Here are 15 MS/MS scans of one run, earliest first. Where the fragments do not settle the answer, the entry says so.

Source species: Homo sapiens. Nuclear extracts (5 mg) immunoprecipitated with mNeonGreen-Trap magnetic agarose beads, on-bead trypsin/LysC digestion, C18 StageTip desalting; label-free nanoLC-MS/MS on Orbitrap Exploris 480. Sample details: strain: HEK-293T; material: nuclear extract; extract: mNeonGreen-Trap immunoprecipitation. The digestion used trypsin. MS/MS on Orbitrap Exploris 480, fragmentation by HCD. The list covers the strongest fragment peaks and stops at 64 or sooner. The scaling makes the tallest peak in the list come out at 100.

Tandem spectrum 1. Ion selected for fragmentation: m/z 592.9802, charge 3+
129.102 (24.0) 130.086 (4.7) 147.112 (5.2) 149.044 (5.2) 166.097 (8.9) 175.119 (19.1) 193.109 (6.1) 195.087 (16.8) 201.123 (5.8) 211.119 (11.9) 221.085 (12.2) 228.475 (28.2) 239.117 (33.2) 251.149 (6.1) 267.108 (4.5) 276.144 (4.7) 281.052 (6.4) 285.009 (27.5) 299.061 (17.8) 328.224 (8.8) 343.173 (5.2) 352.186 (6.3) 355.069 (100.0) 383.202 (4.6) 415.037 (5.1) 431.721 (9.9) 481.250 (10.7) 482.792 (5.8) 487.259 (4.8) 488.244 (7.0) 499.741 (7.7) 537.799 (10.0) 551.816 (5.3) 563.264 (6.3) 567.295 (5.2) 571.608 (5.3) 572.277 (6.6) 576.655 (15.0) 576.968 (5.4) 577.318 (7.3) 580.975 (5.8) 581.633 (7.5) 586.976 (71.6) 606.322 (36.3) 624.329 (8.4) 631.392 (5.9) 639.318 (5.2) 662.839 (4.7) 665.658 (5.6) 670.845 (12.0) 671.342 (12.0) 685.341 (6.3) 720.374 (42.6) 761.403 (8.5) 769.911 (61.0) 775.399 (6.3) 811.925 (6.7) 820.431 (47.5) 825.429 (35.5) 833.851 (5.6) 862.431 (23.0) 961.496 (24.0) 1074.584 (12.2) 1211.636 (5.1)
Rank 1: no reliable match
Precursor neutral mass: 1775.919 Da

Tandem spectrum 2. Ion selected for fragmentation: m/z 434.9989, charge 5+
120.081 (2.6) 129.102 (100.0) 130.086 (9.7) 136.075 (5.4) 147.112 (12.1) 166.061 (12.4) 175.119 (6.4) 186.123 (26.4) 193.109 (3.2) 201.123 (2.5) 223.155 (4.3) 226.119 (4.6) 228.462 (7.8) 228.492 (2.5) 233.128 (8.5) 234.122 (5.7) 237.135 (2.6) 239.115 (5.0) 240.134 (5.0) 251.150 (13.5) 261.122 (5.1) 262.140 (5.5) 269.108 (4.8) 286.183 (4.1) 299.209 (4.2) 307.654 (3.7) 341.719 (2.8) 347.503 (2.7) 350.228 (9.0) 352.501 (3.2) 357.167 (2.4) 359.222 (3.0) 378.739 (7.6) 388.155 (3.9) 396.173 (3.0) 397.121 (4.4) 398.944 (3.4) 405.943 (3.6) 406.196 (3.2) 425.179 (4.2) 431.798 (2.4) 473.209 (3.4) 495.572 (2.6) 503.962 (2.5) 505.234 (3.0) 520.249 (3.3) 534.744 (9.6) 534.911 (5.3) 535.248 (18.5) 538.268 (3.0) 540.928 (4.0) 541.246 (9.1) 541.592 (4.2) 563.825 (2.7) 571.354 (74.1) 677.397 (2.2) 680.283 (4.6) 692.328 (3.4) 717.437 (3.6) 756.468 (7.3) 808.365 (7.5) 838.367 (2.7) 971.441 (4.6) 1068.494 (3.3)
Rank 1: no confident match
Precursor neutral mass: 2169.958 Da

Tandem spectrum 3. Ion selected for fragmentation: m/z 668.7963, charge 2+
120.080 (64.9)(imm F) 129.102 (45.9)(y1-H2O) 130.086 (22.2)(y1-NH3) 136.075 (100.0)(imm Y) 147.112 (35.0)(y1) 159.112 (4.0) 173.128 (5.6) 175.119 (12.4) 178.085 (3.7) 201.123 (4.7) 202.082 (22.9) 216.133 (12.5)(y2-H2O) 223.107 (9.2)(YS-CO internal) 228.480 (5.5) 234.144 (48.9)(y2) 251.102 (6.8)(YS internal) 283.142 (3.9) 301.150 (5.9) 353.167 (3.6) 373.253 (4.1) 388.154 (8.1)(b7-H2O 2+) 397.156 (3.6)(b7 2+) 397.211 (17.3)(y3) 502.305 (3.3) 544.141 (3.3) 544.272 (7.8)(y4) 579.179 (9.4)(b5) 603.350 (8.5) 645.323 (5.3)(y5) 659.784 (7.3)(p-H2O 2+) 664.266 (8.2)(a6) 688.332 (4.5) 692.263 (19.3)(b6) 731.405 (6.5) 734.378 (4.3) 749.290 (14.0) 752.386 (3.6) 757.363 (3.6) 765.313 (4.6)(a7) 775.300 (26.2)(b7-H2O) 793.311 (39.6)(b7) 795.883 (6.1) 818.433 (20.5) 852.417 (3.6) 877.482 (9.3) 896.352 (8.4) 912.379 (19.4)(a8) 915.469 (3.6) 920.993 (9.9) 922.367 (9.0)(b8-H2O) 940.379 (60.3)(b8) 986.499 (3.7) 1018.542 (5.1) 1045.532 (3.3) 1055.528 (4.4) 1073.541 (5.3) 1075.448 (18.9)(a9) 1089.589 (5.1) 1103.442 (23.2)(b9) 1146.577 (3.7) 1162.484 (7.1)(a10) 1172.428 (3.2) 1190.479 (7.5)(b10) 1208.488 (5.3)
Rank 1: CRM(ox)CS(-h2o)LTFYSK
Reliability: 0.85
Other contenders: none in contention
Precursor mass error: +0.5 ppm; Precursor neutral mass: 1335.578 Da; Residues whose order the peaks leave open: C1-S5

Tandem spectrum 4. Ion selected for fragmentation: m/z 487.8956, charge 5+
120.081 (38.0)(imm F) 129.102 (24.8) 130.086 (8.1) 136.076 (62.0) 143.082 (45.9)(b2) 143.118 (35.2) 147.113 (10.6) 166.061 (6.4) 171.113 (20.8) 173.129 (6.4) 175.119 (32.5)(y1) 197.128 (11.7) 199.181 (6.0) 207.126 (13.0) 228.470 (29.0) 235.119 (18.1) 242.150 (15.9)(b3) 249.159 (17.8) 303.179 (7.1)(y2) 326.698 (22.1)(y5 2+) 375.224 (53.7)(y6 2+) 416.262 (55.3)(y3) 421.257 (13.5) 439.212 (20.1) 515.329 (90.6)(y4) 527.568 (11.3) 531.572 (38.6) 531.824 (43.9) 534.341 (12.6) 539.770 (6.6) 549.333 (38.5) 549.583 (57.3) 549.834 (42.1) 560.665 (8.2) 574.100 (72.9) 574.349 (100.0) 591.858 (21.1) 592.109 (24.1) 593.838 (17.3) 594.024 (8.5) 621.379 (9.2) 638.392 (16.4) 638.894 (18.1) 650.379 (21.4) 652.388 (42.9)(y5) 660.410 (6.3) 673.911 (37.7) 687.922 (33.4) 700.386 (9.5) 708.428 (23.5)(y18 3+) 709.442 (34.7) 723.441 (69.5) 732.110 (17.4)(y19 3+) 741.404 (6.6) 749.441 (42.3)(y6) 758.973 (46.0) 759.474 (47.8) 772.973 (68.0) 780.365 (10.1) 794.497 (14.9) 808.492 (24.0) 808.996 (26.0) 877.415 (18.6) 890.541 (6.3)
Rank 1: AAVAPQRAPILR(me2)PAFVPHVLQR
Reliability: 0.20
Other contenders: AAVAPQR(me2)APILRPAFVPHVLQR 0.15
The doubt is over which residue is modified.
Precursor neutral mass: 2434.442 Da

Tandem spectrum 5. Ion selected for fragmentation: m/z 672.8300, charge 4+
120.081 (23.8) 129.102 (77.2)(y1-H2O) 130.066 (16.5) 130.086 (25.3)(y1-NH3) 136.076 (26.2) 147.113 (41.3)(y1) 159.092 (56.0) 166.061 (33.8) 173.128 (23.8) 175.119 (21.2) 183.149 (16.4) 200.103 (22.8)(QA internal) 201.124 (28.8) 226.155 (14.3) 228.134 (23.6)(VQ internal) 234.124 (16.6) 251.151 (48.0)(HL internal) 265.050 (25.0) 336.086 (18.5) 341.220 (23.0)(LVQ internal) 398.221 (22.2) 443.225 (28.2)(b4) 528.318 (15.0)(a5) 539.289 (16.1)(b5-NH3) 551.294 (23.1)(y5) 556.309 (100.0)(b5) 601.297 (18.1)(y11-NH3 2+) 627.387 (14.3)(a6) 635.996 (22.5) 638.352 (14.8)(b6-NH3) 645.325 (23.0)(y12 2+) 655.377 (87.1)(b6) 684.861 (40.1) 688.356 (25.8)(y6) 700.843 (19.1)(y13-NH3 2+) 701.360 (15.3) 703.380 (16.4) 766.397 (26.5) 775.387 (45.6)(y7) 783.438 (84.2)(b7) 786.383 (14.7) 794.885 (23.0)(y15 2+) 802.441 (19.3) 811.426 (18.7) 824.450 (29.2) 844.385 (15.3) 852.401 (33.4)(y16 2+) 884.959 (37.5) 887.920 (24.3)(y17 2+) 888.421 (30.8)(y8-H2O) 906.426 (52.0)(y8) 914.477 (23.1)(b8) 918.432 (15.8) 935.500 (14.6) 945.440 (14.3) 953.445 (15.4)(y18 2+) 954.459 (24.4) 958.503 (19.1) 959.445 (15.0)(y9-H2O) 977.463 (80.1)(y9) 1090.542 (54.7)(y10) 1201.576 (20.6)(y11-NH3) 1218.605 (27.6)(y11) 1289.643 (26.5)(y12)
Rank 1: KENALVQMADGNQAQLAMSHLN(-nh3)GHK
Reliability: 0.70
Other contenders: none in contention
Precursor neutral mass: 2687.291 Da

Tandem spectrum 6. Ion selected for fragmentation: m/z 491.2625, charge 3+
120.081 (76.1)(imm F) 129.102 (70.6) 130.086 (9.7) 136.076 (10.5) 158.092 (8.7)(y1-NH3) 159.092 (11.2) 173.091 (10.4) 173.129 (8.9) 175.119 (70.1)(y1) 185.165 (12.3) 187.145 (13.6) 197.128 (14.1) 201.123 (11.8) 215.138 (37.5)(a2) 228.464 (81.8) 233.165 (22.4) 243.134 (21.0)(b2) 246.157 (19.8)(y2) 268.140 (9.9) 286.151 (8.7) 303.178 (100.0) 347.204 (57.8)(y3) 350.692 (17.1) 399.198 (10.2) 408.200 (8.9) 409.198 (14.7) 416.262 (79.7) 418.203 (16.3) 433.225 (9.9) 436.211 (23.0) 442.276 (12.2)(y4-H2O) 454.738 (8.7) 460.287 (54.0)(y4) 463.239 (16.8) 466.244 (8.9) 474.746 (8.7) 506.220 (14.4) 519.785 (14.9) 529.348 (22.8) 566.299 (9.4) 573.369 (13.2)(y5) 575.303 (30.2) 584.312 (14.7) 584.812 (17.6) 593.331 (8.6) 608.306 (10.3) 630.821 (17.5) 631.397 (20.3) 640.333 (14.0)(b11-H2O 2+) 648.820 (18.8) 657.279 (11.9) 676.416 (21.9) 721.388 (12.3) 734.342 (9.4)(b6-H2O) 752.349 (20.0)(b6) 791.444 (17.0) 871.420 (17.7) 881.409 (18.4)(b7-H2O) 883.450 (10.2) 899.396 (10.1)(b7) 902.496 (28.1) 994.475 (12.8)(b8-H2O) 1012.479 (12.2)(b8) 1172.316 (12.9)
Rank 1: IEEIKDFLLTAR with an aluminium ion in place of three protons (+23.958 Da); the site is not settled
Reliability: 0.90
Other contenders: none in contention
Precursor neutral mass: 1470.766 Da

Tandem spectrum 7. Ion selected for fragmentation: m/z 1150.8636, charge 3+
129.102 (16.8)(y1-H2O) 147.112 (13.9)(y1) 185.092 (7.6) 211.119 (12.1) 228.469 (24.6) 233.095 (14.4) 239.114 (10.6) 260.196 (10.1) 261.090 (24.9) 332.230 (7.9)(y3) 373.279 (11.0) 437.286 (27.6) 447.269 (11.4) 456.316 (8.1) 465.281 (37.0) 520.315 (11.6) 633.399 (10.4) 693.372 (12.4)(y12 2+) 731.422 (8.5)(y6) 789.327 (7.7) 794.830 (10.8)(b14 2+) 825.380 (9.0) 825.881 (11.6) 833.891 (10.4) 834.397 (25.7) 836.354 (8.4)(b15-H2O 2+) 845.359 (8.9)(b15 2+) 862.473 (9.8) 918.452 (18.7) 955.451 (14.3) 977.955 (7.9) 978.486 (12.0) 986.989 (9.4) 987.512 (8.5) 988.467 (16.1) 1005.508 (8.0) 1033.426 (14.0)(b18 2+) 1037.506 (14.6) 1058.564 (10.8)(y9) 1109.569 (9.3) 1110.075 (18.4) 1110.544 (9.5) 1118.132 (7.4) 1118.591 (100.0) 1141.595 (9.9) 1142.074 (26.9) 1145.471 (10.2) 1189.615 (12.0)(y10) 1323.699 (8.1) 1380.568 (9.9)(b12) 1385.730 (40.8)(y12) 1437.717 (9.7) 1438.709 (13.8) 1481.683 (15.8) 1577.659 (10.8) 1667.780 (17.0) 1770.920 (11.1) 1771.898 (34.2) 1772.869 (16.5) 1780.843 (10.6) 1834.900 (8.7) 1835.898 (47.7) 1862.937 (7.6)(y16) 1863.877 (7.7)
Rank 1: EM(ox)IDPD(-h2o)KFCSLCHATFNDPVMAQQHYVGKK
Reliability: 0.10
Other contenders: EM(ox)ID(-h2o)PDKFCSLCHATFNDPVMAQQHYVGKK 0.10; E(-h2o)M(ox)IDPDKFCSLCHATFNDPVMAQQHYVGKK 0.05
The doubt is over which residue is modified.
Precursor neutral mass: 3449.569 Da

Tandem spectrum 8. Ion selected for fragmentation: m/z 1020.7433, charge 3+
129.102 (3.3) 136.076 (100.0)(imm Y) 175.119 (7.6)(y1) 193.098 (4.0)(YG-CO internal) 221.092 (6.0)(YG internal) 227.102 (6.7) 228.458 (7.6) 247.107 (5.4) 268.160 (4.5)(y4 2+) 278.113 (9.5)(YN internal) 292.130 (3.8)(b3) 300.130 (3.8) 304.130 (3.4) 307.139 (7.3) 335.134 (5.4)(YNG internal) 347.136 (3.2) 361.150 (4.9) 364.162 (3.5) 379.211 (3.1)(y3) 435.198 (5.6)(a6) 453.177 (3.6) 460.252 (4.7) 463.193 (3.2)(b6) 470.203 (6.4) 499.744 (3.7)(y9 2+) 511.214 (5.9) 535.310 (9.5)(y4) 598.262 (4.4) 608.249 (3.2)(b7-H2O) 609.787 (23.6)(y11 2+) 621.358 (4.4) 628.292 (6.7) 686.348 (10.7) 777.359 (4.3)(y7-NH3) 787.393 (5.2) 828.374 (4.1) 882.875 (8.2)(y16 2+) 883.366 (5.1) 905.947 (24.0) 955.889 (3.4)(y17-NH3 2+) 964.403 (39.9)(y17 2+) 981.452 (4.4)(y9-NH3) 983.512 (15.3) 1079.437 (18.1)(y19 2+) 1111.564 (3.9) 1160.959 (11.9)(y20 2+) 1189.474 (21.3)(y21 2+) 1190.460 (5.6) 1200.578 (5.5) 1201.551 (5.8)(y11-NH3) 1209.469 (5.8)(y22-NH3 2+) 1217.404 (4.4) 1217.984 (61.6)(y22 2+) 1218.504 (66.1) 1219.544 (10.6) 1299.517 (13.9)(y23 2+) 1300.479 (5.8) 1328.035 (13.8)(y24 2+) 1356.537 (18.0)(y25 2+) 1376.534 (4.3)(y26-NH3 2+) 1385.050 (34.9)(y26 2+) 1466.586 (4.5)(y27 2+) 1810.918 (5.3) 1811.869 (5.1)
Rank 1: GAYGGGYGGYDDYNGYN(-nh3)DGYGFGSDRFGR
Reliability: 0.35
Other contenders: GAYGGGYGGYDDYN(-nh3)GYNDGYGFGSDRFGR 0.35
The doubt is over which residue is modified.
Precursor neutral mass: 3059.208 Da

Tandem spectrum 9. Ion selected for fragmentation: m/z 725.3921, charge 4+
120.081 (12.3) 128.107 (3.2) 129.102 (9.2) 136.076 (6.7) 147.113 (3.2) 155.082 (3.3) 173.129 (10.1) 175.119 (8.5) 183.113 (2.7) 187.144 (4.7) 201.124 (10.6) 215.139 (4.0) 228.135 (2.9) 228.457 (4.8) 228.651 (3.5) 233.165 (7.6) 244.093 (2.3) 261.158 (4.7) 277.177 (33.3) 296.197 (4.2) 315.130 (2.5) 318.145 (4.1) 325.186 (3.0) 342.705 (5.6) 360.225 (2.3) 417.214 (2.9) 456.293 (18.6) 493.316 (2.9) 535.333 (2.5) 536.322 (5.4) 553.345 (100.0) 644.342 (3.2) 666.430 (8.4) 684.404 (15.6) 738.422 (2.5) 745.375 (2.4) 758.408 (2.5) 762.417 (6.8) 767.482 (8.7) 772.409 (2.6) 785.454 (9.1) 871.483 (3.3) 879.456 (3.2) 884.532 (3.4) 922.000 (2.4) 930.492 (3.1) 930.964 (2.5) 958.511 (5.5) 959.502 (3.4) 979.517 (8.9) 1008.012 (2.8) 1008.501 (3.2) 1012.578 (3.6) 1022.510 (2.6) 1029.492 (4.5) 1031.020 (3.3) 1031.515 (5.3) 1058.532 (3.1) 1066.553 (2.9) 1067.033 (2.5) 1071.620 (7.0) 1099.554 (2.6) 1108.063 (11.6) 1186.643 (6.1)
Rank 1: no peptide assigned
Precursor neutral mass: 2897.539 Da

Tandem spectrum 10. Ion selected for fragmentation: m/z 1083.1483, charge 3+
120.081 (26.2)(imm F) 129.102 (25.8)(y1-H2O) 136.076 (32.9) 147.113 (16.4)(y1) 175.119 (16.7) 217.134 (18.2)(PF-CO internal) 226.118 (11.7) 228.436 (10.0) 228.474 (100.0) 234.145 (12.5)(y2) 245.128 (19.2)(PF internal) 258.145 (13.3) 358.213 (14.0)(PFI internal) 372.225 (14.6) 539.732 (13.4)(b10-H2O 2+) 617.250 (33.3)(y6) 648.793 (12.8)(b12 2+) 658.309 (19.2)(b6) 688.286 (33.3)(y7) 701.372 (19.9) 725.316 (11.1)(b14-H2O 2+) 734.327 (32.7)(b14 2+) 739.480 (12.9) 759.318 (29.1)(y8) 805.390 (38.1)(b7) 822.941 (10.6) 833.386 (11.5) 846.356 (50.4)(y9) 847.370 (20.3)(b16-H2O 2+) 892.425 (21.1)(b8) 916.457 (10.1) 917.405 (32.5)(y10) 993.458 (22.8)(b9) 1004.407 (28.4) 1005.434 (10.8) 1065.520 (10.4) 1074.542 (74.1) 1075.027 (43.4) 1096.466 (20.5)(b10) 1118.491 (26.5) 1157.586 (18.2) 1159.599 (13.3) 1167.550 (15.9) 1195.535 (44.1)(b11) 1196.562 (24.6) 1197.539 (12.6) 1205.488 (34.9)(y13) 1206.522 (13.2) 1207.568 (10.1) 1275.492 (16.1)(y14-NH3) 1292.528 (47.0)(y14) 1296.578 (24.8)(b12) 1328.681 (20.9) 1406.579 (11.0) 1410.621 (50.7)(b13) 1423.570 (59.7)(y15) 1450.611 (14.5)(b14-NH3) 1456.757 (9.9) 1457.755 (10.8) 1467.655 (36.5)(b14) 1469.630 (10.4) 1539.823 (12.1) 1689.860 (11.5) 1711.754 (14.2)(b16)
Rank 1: RGSDELFSTCVTNGPFIMSSNSASAAN(-nh3)GNDSK
Reliability: 0.35
Other contenders: RGSDELFSTCVTNGPFIMSSNSASAANGN(-nh3)DSK 0.35
The doubt is over which residue is modified.
Precursor neutral mass: 3246.423 Da

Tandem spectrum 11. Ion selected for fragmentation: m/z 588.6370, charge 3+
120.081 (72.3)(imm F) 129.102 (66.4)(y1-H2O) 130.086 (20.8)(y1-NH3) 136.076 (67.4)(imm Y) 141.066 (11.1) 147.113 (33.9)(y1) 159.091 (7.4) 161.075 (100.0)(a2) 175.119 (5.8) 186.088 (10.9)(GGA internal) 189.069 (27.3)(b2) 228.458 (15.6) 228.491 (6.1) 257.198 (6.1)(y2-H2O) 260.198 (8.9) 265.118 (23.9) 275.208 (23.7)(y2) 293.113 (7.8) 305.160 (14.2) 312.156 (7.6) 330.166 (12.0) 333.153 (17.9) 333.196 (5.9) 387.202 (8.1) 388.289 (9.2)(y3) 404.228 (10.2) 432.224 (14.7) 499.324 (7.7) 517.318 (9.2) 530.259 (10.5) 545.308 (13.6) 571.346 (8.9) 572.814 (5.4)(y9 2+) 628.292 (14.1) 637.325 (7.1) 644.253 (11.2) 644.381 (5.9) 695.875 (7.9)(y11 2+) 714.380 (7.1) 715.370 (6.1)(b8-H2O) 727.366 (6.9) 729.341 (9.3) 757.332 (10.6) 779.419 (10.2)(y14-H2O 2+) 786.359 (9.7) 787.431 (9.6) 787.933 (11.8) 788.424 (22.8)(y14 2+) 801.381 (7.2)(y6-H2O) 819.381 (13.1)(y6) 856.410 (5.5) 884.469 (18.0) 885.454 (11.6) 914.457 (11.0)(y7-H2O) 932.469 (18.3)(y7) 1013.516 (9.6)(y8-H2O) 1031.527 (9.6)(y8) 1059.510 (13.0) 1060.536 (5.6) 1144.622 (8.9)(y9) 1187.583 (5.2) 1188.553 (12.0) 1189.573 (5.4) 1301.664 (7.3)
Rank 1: GMGGAFVLVLYDEIKK plus an aluminium ion in place of three protons (+23.958 Da), site not determined
Reliability: 0.45
Other contenders: GMGGAFVLVLYDELKK with an aluminium ion in place of three protons (+23.958 Da); the site is not settled 0.45
The sequence fits with Ile and with Leu.
Precursor neutral mass: 1762.889 Da

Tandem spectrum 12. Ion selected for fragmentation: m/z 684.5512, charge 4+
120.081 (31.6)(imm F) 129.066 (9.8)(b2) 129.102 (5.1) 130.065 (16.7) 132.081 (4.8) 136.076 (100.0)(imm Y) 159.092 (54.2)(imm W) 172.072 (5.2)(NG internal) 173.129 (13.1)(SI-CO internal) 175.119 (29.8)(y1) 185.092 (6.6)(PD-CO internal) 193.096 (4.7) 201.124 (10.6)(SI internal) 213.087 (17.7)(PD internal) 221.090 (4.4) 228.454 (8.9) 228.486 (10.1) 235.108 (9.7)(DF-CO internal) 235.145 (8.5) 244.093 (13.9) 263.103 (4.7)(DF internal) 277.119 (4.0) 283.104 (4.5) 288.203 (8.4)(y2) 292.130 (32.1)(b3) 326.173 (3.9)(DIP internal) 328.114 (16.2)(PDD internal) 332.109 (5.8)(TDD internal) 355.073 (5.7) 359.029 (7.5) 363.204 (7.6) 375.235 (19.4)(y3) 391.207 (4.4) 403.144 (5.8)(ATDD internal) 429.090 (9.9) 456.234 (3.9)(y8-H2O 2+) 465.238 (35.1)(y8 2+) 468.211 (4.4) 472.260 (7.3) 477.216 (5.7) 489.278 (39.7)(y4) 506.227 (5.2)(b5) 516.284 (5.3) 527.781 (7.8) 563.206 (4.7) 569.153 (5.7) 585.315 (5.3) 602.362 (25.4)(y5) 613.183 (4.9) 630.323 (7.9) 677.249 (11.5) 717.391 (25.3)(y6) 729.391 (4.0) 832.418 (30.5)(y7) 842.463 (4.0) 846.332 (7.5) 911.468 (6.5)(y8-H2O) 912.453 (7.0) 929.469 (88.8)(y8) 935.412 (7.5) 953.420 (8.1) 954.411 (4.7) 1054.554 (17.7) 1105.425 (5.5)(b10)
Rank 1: AGYVDFENGQWATDDIPDDLNSIR with an aluminium ion in place of three protons (+23.958 Da); the site is not settled
Reliability: 0.90
Other contenders: none in contention
Precursor neutral mass: 2734.176 Da

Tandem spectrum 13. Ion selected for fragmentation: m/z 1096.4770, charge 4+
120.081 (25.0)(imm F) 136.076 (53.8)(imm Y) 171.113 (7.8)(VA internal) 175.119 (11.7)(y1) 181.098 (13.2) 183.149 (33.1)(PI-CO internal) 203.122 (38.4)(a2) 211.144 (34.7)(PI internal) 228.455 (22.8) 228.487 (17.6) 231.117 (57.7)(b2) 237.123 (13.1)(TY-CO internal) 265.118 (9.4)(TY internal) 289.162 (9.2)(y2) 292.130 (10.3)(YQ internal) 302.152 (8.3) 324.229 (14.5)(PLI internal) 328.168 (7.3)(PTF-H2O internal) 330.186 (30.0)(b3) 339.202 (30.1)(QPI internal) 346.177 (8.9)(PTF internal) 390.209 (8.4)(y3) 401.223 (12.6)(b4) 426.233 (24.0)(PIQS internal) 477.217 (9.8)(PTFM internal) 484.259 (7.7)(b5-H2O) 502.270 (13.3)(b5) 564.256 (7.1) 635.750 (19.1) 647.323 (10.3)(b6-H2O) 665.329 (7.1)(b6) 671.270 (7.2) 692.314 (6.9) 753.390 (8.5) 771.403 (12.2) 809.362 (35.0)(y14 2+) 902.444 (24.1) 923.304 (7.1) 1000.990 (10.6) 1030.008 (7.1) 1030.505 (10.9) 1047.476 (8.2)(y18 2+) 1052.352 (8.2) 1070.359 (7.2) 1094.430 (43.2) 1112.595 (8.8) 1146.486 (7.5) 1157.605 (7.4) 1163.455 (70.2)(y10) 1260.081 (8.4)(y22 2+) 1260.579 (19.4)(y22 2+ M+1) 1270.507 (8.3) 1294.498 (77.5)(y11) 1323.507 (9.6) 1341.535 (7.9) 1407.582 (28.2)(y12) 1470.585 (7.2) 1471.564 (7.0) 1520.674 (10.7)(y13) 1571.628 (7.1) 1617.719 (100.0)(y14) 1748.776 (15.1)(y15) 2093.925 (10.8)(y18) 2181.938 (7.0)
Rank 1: MVVATYTCDQCGAETYQPIQSPTFMPLIMCP(ox)S(-h2o)QECQTNR
Reliability: 0.20
Other contenders: MVVATYTCDQCGAETYQPIQSPTFMPLIM(ox)CPS(-h2o)QECQTNR 0.10; MVVATYTCDQCGAETYQPIQSPTFMPLIM(ox)CPSQE(-h2o)CQTNR 0.05
The doubt is over which residue is modified.
Precursor neutral mass: 4381.879 Da

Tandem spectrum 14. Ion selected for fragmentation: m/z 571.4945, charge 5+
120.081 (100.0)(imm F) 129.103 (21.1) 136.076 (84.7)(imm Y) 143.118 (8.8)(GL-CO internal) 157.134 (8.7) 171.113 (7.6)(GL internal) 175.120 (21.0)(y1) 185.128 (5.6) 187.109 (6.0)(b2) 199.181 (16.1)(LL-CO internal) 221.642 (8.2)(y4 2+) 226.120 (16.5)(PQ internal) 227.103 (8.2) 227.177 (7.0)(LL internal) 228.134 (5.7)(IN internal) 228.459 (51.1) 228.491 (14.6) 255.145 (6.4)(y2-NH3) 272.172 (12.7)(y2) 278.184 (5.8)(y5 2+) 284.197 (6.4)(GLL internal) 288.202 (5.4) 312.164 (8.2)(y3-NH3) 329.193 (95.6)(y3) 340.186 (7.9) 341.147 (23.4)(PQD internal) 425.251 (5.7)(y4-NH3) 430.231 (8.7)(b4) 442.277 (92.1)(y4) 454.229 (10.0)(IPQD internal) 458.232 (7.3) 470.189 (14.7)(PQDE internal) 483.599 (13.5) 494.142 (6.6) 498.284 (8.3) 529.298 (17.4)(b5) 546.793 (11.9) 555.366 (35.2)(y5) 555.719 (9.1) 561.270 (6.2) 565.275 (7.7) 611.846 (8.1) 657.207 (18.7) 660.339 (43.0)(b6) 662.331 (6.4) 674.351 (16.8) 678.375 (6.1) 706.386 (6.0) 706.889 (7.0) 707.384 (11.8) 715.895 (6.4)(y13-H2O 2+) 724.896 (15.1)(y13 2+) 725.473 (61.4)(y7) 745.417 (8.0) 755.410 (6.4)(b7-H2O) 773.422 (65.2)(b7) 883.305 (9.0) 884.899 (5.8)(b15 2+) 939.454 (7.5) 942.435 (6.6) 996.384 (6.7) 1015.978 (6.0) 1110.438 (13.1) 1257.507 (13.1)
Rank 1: VSDKVMIPQDEYPEINFVGLLIGPR, carrying an aluminium ion in place of three protons (+23.958 Da) at an undetermined site
Reliability: 0.90
Other contenders: none in contention
Precursor neutral mass: 2852.436 Da

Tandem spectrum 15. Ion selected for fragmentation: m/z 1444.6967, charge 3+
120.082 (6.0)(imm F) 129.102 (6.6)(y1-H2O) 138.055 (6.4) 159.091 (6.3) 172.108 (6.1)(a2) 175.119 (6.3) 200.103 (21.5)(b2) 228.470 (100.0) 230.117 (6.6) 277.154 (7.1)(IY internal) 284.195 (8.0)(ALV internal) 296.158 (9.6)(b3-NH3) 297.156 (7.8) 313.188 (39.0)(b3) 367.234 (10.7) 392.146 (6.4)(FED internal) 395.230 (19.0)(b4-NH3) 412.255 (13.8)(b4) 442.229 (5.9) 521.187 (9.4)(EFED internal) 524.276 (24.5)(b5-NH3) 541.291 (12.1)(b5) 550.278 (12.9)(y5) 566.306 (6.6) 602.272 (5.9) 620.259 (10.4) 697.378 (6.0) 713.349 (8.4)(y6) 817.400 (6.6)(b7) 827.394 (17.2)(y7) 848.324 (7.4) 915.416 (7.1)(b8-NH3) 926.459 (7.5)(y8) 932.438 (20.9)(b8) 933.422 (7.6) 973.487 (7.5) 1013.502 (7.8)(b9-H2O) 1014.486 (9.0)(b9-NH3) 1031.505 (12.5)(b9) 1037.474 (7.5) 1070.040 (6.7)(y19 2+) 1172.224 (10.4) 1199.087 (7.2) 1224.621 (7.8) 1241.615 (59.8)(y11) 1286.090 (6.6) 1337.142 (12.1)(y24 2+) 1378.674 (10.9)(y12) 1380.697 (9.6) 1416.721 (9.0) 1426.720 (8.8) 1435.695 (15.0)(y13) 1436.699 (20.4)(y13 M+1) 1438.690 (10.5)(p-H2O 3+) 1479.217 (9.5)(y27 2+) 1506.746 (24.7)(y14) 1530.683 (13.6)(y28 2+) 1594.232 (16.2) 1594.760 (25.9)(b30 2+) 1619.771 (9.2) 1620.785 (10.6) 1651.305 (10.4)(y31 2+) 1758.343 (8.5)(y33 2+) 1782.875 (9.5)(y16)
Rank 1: QALVEFEDVLGACNAVNYAADN(deam)QIYIAGHPAFVNYSTSQK
Reliability: 0.55
Other contenders: QALVEFEDVLGACNAVN(deam)YAADNQIYIAGHPAFVNYSTSQK 0.15; QALVEFEDVLGACNAVNYAADNQ(deam)IYIAGHPAFVNYSTSQK 0.10
The doubt is over which residue is modified.
Precursor neutral mass: 4331.068 Da